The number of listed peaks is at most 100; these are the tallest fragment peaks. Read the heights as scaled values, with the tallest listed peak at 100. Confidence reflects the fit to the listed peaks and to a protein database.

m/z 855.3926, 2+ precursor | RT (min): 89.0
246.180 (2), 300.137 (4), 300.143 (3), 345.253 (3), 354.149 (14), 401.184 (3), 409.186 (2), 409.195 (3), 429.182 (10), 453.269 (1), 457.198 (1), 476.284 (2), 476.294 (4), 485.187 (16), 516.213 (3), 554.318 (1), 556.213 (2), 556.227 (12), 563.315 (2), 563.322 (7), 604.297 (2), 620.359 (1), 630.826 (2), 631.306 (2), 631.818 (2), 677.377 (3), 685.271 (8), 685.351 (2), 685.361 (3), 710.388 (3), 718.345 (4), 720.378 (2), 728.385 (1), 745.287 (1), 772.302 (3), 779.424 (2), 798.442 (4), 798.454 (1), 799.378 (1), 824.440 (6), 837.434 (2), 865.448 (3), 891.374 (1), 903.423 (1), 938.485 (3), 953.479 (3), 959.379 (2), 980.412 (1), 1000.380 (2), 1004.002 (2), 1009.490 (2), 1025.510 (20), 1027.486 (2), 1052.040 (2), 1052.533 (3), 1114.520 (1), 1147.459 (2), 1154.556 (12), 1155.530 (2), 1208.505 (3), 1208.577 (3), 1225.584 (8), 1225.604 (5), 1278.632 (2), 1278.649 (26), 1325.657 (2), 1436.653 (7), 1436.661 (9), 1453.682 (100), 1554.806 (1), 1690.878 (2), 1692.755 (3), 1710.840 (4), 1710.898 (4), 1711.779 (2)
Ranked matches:
* C(pyrocam)IPMAESNNFSMVVK, 75%
Explained peaks: 246.180 = y2 | 345.253 = y3 | 476.294 = y4 | 563.322 = y5 | 710.388 = y6 | 824.440 = y7 | 938.485 = y8 | 1025.510 = y9 | 1154.556 = y10 | 1225.584 = y11 | 1453.682 = y13 | 354.149 = b3 | 485.187 = b4 | 556.227 = b5 | 685.271 = b6 | 772.302 = b7 | 1000.380 = b9 | 1147.459 = b10 | 1208.577 = y11-NH3 | 604.297 = y11-H2O++ | 1436.653 = y13-NH3 | 718.345 = y13-H2O++ | 457.198 = a4 | 300.137 = int(PMA) | 429.182 = int(PMAE) | 516.213 = int(PMAES)

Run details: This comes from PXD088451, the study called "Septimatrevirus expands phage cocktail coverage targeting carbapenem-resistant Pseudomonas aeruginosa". Digestion: trypsin. Acquisition instrument: timsTOF HT.